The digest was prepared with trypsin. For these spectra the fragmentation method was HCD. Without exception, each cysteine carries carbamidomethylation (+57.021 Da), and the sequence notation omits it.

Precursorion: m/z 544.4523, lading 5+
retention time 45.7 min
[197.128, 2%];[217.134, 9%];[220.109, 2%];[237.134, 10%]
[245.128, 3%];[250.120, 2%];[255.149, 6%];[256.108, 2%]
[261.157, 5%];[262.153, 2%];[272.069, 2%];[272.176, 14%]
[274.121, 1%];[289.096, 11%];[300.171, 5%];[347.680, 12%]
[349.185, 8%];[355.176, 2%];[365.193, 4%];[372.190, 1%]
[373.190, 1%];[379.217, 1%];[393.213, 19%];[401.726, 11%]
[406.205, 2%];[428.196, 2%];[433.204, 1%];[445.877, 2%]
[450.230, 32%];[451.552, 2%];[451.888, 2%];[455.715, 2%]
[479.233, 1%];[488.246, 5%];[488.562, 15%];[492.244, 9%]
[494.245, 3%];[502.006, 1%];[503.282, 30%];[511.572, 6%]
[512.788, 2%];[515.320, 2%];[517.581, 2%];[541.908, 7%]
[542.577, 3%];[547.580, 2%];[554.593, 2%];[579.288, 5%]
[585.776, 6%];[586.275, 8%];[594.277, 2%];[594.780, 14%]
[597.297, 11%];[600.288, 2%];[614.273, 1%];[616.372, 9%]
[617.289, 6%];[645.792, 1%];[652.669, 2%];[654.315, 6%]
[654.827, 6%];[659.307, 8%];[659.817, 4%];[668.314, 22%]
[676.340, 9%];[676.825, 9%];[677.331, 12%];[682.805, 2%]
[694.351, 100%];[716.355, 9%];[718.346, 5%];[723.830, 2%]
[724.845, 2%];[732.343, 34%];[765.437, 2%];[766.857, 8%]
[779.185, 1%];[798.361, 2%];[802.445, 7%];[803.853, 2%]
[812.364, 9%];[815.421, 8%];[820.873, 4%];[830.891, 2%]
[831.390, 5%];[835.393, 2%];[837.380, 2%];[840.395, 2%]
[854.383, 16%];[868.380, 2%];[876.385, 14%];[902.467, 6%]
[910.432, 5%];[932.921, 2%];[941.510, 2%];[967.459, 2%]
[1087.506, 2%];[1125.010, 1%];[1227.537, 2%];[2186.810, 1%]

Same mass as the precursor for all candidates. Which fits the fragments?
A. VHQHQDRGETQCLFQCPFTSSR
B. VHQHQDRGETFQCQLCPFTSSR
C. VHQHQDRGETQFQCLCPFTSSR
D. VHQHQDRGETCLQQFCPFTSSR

Answer: B

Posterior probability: 99%
Fragment ions: 237.134 [b2]; 245.128 [y2-NH3]; 262.153 [y2]; 274.121 [internal LC]; 289.096 [internal QC]; 347.680 [y6(2+)]; 349.185 [y3]; 365.193 [b3]; 433.204 [y4-NH3]; 445.877 [b11(3+)]; 450.230 [y4]; 488.562 [b12(3+)]; 541.908 [b13(3+)]; 579.288 [y5-H2O]; 585.776 [b10-H2O(2+)]; 586.275 [b10-H2O(2+) iso1]; 594.780 [b10(2+)]; 597.297 [y5]; 659.307 [b11-H2O(2+)]; 668.314 [b11(2+)]; 676.340 [y6-H2O]; 677.331 [y6-NH3]; 694.351 [y6]; 723.830 [b12-NH3(2+)]; 732.343 [b12(2+)]; 803.853 [b13-NH3(2+)]; 812.364 [b13(2+)]; 854.383 [y7]; 876.385 [b14(2+)]; 932.921 [b15(2+)]; 967.459 [y8]; 1087.506 [b9]